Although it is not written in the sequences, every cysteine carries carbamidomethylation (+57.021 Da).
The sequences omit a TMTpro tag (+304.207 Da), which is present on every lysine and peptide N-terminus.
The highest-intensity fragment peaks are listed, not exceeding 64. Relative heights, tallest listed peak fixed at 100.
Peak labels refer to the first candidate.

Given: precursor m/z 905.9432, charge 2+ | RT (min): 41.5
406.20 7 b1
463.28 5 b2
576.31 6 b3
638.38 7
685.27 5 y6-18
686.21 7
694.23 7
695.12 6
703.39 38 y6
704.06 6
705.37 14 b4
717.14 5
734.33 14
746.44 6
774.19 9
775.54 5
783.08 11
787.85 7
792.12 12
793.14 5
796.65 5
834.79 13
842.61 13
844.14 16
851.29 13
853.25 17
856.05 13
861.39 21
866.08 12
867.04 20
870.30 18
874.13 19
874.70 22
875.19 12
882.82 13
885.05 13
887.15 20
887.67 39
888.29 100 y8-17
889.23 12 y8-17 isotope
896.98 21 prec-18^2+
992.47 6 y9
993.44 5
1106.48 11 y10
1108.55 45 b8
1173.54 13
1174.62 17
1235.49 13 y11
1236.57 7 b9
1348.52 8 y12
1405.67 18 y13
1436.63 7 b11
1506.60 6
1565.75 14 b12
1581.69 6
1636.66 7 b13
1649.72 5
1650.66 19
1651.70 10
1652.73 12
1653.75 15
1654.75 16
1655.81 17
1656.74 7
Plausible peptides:
- TGLENSSDQAEEAR: 99%
Formula: C66[13C]7H120N20[15N]2O31 | Monoisotopic mass: 1809.8665 Da | Mass error: +2.9 ppm | Intensity explained: 38% | Bonds covered: 10 of 13 | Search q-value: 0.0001 | Taxon: Streptomyces formicae | Measured neutral mass: 1809.872 Da

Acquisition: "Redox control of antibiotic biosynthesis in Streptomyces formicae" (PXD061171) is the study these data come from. Sample: Streptomyces formicae. Experimental condition: material: whole-cell biomass; medium: SFM agar; time: 5 days growth. Digest: trypsin. The peptide ions were fragmented by CID; the mass spectrometer was Orbitrap Eclipse. Fragments were measured at unit resolution, so match them within 0.5 m/z.